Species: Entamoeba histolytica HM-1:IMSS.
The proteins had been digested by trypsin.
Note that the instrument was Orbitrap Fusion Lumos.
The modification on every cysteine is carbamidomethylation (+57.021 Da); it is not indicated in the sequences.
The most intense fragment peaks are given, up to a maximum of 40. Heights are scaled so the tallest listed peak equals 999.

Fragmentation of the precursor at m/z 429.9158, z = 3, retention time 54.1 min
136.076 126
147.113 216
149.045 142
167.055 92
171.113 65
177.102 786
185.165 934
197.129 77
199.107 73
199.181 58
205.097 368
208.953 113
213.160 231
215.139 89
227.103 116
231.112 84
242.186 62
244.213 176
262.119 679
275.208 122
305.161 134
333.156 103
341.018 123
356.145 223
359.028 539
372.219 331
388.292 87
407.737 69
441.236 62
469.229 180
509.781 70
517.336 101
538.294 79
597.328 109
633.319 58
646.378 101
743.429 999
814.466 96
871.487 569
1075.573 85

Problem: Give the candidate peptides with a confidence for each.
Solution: VLGFGAPEELKK
Estimated confidence: 99%
Runners-up: none close

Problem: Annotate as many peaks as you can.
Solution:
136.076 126 ?
147.113 216 y1
149.045 142 ?
167.055 92 ?
171.113 65 internal-LG
177.102 786 internal-GF-CO
185.165 934 a2
197.129 77 ?
199.107 73 internal-PE-CO
199.181 58 ?
205.097 368 internal-GF
208.953 113 ?
213.160 231 b2
215.139 89 ?
227.103 116 internal-PE
231.112 84 ?
242.186 62 a3
244.213 176 ?
262.119 679 internal-GFG
275.208 122 y2
305.161 134 ?
333.156 103 internal-GFGA
341.018 123 ?
356.145 223 internal-PEE
359.028 539 ?
372.219 331 y6++
388.292 87 y3
407.737 69 y7++
441.236 62 ?
469.229 180 internal-PEEL
509.781 70 y9++
517.336 101 y4
538.294 79 y10++
597.328 109 internal-PEELK
633.319 58 ?
646.378 101 y5
743.429 999 y6
814.466 96 y7
871.487 569 y8
1075.573 85 y10

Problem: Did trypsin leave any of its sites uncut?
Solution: Count: 1. Location: after K11.